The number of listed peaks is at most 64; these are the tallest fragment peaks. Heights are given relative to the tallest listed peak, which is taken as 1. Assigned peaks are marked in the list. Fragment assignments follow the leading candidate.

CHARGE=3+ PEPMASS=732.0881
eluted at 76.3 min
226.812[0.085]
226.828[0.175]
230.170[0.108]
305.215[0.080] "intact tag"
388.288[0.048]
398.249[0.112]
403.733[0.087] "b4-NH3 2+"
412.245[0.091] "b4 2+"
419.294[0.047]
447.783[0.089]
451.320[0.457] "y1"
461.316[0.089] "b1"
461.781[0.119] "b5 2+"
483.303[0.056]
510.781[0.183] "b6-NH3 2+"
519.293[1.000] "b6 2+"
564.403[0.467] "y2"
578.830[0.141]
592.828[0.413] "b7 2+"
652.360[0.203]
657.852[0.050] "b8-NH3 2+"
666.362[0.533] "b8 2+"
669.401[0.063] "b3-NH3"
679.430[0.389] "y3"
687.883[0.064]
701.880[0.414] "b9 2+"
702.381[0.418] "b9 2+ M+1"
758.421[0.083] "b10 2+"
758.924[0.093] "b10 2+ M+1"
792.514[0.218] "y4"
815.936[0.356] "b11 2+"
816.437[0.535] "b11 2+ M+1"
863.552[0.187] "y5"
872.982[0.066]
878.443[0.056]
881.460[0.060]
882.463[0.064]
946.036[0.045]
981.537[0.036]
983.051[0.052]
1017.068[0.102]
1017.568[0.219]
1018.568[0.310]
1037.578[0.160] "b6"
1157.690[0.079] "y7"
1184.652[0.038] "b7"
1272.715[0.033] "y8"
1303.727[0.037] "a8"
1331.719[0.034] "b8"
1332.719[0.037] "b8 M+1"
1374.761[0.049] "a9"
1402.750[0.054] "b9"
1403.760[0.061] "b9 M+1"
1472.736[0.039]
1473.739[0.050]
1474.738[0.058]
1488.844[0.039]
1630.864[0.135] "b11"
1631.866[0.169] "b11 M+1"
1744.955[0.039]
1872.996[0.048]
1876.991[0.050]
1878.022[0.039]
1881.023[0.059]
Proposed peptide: (+304.21)-RPQHVDFFALDLK(+304.21)
Estimated probability: 90%
Mods: a TMTpro tag on the N-terminus and a TMTpro tag on K13 | Elemental formula: C90[13C]14H162N22[15N]4O25 | Mass error: -6.0 ppm | Cleavages seen: 10 of 12 | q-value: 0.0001 | Taxon: Bdellovibrio bacteriovorus | Residues the ladder does not order: P2-H4

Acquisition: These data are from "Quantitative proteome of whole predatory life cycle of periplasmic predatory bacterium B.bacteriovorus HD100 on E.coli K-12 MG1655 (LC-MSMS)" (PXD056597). In terms of species, the sample is from Bdellovibrio bacteriovorus HD100. Conditions of this sample: strain: HD100 and K-12 MG1655; material: cell pellet; genotype: wild type; medium: Ca/HEPES buffer. Proteins were digested with trypsin. Spectra from Orbitrap Fusion Lumos.